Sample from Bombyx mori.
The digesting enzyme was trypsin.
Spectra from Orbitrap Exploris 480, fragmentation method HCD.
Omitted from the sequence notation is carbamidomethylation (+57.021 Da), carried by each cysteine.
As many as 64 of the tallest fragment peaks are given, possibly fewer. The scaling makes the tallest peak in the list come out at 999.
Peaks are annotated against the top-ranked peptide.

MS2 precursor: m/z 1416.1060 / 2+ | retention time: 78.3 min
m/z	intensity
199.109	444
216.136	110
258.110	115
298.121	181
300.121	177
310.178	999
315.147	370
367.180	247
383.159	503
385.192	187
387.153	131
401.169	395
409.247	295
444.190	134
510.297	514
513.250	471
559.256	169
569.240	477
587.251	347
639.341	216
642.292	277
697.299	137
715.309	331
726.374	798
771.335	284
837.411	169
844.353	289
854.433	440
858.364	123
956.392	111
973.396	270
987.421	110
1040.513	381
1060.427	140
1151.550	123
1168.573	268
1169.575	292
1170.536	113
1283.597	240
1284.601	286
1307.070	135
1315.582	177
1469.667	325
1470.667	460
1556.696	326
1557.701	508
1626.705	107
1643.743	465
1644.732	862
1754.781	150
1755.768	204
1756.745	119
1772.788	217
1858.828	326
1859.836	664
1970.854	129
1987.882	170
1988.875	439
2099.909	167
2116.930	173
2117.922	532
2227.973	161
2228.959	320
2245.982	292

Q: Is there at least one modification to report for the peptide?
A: No modification to report.

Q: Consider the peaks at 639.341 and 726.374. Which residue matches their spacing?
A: gap=87.033; residue=serine (S); residue mass=87.032

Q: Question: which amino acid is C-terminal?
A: K = lysine.

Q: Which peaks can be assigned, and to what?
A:
310.178,y2 +YK
409.247,y3 +V
510.297,y4 +T
639.341,y5 +E
726.374,y6 +S
854.433,y7 +Q
1040.513,y8 +W
1168.573,y9 +Q
1283.597,y10 +D
1469.667,y12 +GE
1556.696,y13 +S
1643.743,y14 +S
1858.828,y16 +SQ
1987.882,y17 +E
2116.930,y18 +E
300.121,b3 +SDP
401.169,b4 +T
587.251,b5 +W
715.309,b6 +Q
844.353,b7 +E
973.396,b8 +E
1060.427,b9 +S
837.411,y7-NH3
1151.550,y9-NH3
1626.705,y14-NH3
1754.781,y15-NH3
1970.854,y17-NH3
383.159,b4-H2O
569.240,b5-H2O
697.299,b6-H2O
559.256,a5
199.109,internal PT
258.110,internal QE
315.147,internal WQ
367.180,internal PTW-H2O
385.192,internal PTW
387.153,internal QEE
444.190,internal WQE
513.250,internal PTWQ
642.292,internal PTWQE
771.335,internal PTWQEE
1169.575,y9 isotope
1284.601,y10 isotope
1470.667,y12 isotope
1557.701,y13 isotope
1644.732,y14 isotope
1859.836,y16 isotope

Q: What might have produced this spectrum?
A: SDPTWQEESQSSGEDQWQSETVYK
Reliability: 99%
Competing matches: none found

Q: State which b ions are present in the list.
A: b3, b4, b5, b6, b7, b8 and b9.

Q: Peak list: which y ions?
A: y2, y3, y4, y5, y6, y7, y8, y9, y10, y12, y13, y14, y16, y17 and y18.